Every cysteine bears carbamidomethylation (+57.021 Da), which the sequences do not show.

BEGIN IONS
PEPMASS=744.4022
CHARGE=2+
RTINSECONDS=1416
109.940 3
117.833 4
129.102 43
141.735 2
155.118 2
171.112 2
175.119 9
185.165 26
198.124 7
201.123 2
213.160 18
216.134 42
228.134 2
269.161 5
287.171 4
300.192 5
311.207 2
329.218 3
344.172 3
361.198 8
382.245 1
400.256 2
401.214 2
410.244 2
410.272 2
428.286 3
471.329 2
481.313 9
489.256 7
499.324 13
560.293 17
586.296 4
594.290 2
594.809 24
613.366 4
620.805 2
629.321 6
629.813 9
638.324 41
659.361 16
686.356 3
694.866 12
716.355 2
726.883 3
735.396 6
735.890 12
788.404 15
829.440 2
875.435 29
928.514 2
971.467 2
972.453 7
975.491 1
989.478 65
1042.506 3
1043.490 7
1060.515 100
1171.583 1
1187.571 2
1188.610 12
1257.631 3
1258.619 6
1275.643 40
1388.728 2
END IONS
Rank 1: VLSKANSEVAQWR
Estimated probability: 0.99
Molecular formula: C65H106N20O20
Mass error: +0.4 ppm
Share of listed intensity explained: 90%
Bonds covered: 12 of 12
Fragment assignments: 171.112 [int(VA)], 175.119 [y1], 185.165 [a2], 198.124 [int(SK-H2O)], 201.123 [int(LS)], 213.160 [b2], 216.134 [int(SK)], 269.161 [int(SKA-H2O)], 287.171 [int(SKA)], 300.192 [b3], 311.207 [int(LSK-H2O)], 329.218 [int(LSK)], 344.172 [y2-NH3], 361.198 [y2], 400.256 [int(LSKA)], 401.214 [int(SKAN)], 410.272 [b4-H2O], 428.286 [b4], 471.329 [a5], 481.313 [b5-H2O], 489.256 [y3], 499.324 [b5], 560.293 [y4], 586.296 [y10-NH3++], 594.809 [y10++], 613.366 [b6], 629.321 [y11-H2O++], 629.813 [y11-NH3++], 638.324 [y11++], 659.361 [y5], 686.356 [y12-NH3++], 694.866 [y12++], 735.396 [p-H2O++], 735.890 [p-NH3++], 788.404 [y6], 829.440 [b8], 875.435 [y7], 928.514 [b9], 971.467 [y8-H2O], 972.453 [y8-NH3], 989.478 [y8], 1042.506 [y9-H2O], 1043.490 [y9-NH3], 1060.515 [y9], 1171.583 [y10-NH3], 1188.610 [y10], 1257.631 [y11-H2O], 1258.619 [y11-NH3], 1275.643 [y11], 1388.728 [y12]

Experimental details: Source organism: Homo sapiens. Conditions of this sample: material: right atrium biopsy; clinical group: mitral valve regurgitation; fraction: 7. The protease used was trypsin. Data were collected with HCD fragmentation on Q Exactive.